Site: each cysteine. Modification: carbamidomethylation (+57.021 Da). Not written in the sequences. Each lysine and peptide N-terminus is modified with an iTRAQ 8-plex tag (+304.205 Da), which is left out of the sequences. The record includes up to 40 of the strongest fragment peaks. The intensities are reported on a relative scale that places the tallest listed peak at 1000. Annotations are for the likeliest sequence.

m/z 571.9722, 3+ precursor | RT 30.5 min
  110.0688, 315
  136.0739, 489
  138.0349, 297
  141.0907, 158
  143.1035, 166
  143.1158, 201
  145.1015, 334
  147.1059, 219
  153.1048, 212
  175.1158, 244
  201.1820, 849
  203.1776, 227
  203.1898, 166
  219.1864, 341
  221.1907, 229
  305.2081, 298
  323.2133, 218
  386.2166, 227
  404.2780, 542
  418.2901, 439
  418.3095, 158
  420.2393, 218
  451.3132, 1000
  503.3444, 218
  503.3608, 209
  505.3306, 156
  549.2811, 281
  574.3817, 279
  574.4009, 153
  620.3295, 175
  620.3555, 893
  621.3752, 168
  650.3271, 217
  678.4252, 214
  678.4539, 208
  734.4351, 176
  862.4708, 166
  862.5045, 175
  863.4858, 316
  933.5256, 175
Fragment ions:
* 175.1158 = y1 +R
* 386.2166 = y3 +PN
* 549.2811 = y4 +Y
* 650.3271 = y5 +T
* 404.2780 = b1 +V
* 503.3444 = b2 +V
* 574.3817 = b3 +A
* 136.0739 = immonium Y
* 305.2081 = intact tag
Possible identities:
1. VVAVEFDTYPNR [0.99]
Formula: C71[13C]7H120N19[15N]O23 | Calculated monoisotopic mass: 1712.9040 Da | Error: -5.4 ppm | Matched intensity: 24% | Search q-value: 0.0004 | Stretches of unproven order: V4-D7, P10-N11

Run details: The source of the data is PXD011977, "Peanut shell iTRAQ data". Sample from Arachis hypogaea. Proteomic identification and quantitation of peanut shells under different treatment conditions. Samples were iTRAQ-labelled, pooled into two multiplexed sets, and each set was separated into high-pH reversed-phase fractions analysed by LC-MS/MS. Recorded for this sample: run type: fraction series; material: shell; extract: high-pH reversed-phase peptide fraction; itraq channels: mixed treatment conditions. The proteins were cleaved with trypsin. The spectra were recorded on TripleTOF 5600.